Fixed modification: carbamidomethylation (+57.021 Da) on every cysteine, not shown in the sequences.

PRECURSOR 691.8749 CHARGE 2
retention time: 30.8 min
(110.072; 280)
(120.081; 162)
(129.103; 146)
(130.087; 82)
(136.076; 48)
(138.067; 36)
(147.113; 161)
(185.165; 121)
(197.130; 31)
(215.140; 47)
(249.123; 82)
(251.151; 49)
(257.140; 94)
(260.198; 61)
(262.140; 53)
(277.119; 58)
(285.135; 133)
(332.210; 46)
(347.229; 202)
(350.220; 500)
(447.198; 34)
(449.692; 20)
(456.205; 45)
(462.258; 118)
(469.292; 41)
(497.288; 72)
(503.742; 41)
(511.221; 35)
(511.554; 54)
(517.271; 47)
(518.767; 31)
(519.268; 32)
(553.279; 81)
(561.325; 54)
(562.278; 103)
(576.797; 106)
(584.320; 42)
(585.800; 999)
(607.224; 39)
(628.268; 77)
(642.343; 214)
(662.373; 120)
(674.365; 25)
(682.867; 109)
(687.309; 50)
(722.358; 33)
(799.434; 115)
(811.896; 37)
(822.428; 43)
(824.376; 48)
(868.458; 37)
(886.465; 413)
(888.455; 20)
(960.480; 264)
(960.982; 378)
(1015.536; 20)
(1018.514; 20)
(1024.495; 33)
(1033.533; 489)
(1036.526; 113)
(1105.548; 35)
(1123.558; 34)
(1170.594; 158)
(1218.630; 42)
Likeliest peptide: VLHFSHTVDSLK
Probability: 99%
Also possible: none
Mods: none
Formula: C63H99N17O18
Precursor mass error: -0.1 ppm
Intensity explained: 78%
Bonds covered: 11 of 11
Protein match: Serpin B11 (SERPINB11, Q96P15)
Residues: 57-68
Order taken from the database: none
Assignments:
immonium H	110.072
immonium F	120.081
y1-H2O	129.103
y1-NH3	130.087
y1	147.113
a2	185.165
int. LH	251.151
int. HF-CO	257.140
y2	260.198
int. HF	285.135
b3-H2O	332.210
y3	347.229
b3	350.220
y4	462.258
a4	469.292
b4	497.288
y9²⁺	517.271
b9²⁺	518.767
b9²⁺ iso1	519.268
b10-H2O²⁺	553.279
y5	561.325
b10²⁺	562.278
y10-H2O²⁺	576.797
b5	584.320
y10²⁺	585.800
y11²⁺	642.343
y6	662.373
prec-H2O²⁺	682.867
y7	799.434
b7	822.428
y8-H2O	868.458
y8	886.465
b9-H2O	1018.514
y9	1033.533
b9	1036.526
b10-H2O	1105.548
b10	1123.558
y10	1170.594
b11-H2O	1218.630

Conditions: The specimen is from Homo sapiens. Proteins were digested with trypsin. Fragmentation was done with HCD.